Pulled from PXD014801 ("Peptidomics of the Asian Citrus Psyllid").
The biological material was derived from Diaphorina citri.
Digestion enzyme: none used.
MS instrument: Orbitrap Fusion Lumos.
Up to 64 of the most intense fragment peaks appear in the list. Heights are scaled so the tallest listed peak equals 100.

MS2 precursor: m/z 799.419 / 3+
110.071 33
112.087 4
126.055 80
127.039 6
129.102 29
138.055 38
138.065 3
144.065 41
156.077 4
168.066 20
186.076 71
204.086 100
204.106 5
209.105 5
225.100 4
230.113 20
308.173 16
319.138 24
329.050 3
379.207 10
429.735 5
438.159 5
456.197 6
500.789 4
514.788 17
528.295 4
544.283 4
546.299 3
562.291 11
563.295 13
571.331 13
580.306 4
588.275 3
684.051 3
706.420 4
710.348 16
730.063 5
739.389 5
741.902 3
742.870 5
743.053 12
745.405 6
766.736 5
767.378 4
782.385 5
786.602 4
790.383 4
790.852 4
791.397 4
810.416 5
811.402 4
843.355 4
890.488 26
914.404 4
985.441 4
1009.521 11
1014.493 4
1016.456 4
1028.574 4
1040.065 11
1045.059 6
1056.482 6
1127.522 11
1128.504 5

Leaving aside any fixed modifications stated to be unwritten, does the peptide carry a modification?
No reportable modification.

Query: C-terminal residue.
Y, that is, tyrosine.

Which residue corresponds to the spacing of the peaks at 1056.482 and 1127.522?
They sit 71.040 apart, and that matches alanine (A) (residue mass 71.037).

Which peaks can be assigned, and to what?
mz,ion
319.138,y2+
456.197,y3+
843.355,y6+
914.404,y7+
985.441,y8+
1056.482,y9+
1127.522,y10+
1009.521,y18++
1045.059,y19++
308.173,b3+
379.207,b4+
1028.574,b10+
514.788,b10++
571.331,b11++
706.420,b14++
110.071,immonium H

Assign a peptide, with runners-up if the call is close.
VAHAKAEHLAIKAAAAHSYHHY
ID confidence: almost certain, 99%

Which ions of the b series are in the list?
b3, b4, b10, b11 and b14.

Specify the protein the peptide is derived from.
Cuticle protein 65-like (LOC103514026, A0A1S3DAU1), residues 187 to 208.

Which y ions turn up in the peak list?
y2, y3, y6, y7, y8, y9, y10, y18 and y19.